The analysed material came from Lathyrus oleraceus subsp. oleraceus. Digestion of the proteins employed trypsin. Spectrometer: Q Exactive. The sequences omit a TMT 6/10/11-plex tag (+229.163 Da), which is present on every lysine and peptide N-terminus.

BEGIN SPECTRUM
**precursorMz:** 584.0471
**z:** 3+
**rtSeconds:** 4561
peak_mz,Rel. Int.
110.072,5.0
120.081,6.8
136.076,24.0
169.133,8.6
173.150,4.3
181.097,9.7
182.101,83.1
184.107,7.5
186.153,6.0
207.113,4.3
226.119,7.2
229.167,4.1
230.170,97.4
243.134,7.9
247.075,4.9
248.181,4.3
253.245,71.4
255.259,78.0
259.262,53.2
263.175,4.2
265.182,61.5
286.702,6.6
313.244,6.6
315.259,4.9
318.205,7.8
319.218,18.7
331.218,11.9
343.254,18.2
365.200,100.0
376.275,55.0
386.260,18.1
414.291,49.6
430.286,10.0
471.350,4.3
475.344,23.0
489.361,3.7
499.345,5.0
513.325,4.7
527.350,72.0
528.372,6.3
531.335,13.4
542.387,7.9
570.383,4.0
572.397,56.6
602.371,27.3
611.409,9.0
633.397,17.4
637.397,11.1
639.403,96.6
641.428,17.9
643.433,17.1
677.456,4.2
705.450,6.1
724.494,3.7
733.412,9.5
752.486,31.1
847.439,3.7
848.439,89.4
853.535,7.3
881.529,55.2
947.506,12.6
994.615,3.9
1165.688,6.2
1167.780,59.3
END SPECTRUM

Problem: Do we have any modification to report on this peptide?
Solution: No, none.

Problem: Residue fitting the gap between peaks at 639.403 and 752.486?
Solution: A gap of 113.083 fits leucine or isoleucine (L/I), residue mass 113.084.

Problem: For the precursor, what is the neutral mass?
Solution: With 1.00728 as the proton mass, (m/z − 1.00728) × 3 = 1749.119 Da.

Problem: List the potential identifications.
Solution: LAPQLEILAPVK
Certainty: confident
Runners-up: none found

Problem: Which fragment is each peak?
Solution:
mz,ion
230.170,cleaved tag
639.403,b4
572.397,y3
881.529,b6
376.275,y1
414.291,b2
752.486,b5
475.344,y2
343.254,b1
643.433,y4
611.409,a4
853.535,a6
286.702,y3(2+)
315.259,a1
994.615,b7
724.494,a5